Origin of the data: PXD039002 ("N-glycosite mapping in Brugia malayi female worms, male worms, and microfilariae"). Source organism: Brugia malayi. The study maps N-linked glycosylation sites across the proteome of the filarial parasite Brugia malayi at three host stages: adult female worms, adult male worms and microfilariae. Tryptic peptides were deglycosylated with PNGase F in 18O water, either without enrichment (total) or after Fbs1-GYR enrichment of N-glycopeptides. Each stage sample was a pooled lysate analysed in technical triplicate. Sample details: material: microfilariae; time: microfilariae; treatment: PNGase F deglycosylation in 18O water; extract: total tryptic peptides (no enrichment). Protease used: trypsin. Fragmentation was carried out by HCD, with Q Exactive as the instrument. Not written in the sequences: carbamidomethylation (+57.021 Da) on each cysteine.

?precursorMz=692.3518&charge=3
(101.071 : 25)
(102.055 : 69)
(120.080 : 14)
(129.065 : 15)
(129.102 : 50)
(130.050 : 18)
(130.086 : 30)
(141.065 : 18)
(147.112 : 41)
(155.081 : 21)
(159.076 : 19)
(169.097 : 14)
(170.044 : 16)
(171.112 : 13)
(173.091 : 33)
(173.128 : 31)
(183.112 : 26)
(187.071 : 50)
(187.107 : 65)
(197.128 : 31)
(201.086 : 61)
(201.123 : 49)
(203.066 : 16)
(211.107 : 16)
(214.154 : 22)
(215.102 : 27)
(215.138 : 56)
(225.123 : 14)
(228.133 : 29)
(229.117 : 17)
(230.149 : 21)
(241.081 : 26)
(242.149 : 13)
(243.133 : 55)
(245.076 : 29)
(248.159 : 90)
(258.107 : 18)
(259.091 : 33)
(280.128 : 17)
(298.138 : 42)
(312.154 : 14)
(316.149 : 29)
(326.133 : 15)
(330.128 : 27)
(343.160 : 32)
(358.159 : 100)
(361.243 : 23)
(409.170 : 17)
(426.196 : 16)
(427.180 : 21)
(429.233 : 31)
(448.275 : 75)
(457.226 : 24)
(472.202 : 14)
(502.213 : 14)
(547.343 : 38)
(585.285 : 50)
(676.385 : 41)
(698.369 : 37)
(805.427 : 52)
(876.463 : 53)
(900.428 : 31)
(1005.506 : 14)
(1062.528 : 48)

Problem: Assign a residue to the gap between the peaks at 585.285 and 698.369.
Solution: The separation is 113.084, consistent with leucine or isoleucine (L/I) at residue mass 113.084.

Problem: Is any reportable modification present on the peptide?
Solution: No reportable modification.

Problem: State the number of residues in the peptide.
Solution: 19 residues in total.

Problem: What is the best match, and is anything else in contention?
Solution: IEDVQISDLGEAEEVSITK [confident, 99%]

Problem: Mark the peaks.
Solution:
358.159  b3
248.159  y2
448.275  y4
102.055  imm E
187.107  VS internal
201.086  EA internal
215.138  a2
243.133  b2
876.463  y8
805.427  y7
129.102  y1-H2O
585.285  b5
187.071  GE internal
201.123  IS internal
1062.528  y10
298.138  ISD-H2O internal
147.112  y1
676.385  y6
547.343  y5
698.369  b6
259.091  EE internal
173.091  EA-CO internal
343.160  DVQ internal
900.428  b8
429.233  a4
173.128  IS-CO internal
130.086  y1-NH3
316.149  ISD internal
245.076  ED internal
228.133  VQ internal
330.128  EAE internal
215.102  DV internal
183.112  IS-H2O internal
241.081  EE-H2O internal
101.071  imm Q
457.226  b4
361.243  y3
214.154  QI-CO internal
230.149  y2-H2O
159.076  GE-CO internal
258.107  GEA internal
229.117  DL internal
203.066  SD internal
169.097  VS-H2O internal
1005.506  y9
472.202  EDVQ internal
225.123  b2-H2O
242.149  QI internal
171.112  LG internal

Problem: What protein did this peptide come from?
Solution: Heat shock protein 60 (D0VBH6), residues 332 to 350 (other genes whose proteins hold it: 5).

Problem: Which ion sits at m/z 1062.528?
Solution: The signal at m/z 1062.528 corresponds to y10, namely the last 10 residues (GEAEEVSITK), charge 1+.